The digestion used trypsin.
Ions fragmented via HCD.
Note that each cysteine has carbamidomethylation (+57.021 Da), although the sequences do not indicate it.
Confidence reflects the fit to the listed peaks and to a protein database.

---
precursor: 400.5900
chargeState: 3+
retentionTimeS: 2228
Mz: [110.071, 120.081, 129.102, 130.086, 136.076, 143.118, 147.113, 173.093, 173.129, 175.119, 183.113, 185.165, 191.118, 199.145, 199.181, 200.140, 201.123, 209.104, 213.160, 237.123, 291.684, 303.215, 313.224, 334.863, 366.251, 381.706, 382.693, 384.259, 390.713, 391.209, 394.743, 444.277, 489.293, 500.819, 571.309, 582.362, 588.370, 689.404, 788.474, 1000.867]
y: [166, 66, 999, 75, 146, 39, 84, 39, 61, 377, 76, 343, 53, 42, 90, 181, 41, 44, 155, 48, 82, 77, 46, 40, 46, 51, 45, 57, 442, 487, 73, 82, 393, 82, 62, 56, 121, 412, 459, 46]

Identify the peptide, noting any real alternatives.
AKIVVTVWKR
Estimated probability: 0.90

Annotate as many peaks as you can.
175.119 -> y1; 303.215 -> y2; 489.293 -> y3; 689.404 -> y5; 788.474 -> y6; 394.743 -> y6²⁺; 444.277 -> y7²⁺; 500.819 -> y8²⁺; 200.140 -> b2; 313.224 -> b3; 183.113 -> b2-NH3